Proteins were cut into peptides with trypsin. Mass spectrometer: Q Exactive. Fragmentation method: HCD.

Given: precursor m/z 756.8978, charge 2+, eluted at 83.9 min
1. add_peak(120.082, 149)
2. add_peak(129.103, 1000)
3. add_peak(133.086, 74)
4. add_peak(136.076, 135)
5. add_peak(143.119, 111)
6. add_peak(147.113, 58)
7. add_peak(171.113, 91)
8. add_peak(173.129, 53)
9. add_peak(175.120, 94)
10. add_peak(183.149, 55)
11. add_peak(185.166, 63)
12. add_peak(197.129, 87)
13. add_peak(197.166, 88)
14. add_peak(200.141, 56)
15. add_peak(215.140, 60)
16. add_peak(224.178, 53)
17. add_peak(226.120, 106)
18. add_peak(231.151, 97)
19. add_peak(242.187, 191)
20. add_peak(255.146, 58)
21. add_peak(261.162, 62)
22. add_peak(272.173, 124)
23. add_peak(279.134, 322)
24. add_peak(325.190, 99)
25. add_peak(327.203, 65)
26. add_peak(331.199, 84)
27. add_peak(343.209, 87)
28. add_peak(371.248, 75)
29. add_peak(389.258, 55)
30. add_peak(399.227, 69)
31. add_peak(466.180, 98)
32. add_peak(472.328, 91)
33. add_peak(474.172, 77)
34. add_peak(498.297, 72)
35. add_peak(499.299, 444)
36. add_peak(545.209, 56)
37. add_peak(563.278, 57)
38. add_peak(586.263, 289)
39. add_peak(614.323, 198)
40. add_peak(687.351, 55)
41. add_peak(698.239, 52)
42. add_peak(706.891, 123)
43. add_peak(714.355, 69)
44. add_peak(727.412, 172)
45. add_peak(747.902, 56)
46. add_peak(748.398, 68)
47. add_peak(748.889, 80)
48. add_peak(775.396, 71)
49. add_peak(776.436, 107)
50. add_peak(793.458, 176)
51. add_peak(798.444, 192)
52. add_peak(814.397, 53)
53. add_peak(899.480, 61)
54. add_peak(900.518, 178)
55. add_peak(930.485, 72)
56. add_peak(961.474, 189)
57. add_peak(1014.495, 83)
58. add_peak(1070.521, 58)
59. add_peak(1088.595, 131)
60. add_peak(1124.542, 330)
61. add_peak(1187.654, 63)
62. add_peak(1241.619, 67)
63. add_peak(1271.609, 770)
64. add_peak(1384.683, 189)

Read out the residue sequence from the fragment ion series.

Precursor m/z 756.8978, charge 2+, neutral mass 1511.781 Da.

Take water plus a proton (19.018) as the start and read the y series from the C-terminus:
y1 175.120: +156.102 = R
y2 272.173: +97.053 = P
y3 343.209: +71.036 = A
y 499.299: +156.090 = a gap that could be R, or G + V
y 614.323: +115.024 = D
y 727.412: +113.089 = L/I
y 798.444: +71.032 = A
y 961.474: +163.030 = M(+31.99)
y 1124.542: +163.068 = Y
y 1271.609: +147.067 = F
y 1384.683: +113.074 = L/I
MH+ minus the last y ion: 128.11 = K

Beginning at a proton (1.007), read the b ions from the N-terminus:
b2 242.187: +241.180 = a gap that could be K + L/I
b3 389.258: +147.071 = F
b 899.480: +510.222 = a stretch of undetermined residues
b 1014.495: +115.015 = D
b 1241.619: +227.124 = a gap that could be A + R, or L/I + N, or Q + V
MH+ - H2O - last b ion: 253.16 = a gap that could be P + R

From these steps alone: KLFYM[+31.9898]ALD[156.090 Da]APR. Mass does not tell L from I, so L stands for either.

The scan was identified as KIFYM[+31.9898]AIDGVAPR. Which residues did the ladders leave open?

156.090 = GV (calculated 156.090)
Peptide mass: 1511.781 Da (calculated).

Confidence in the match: 90%
Assigned peaks:
  175.120 y1+
  272.173 y2+
  343.209 y3+
  499.299 y5+
  614.323 y6+
  727.412 y7+
  798.444 y8+
  961.474 y9+
  1124.542 y10+
  1271.609 y11+
  1384.683 y12+
  242.187 b2+
  389.258 b3+
  899.480 b7+
  1014.495 b8+
  1241.619 b11+
  255.146 y2-NH3+
  224.178 b2-H2O+
  371.248 b3-H2O+
  747.902 p-H2O++
  748.398 p-NH3++
  143.119 internal VA-CO
  171.113 internal VA
  261.162 internal IF
  325.190 internal GVAP
  474.172 internal FYM[+31.9898]
  545.209 internal FYM[+31.9898]A
  120.082 imm F
  136.076 imm Y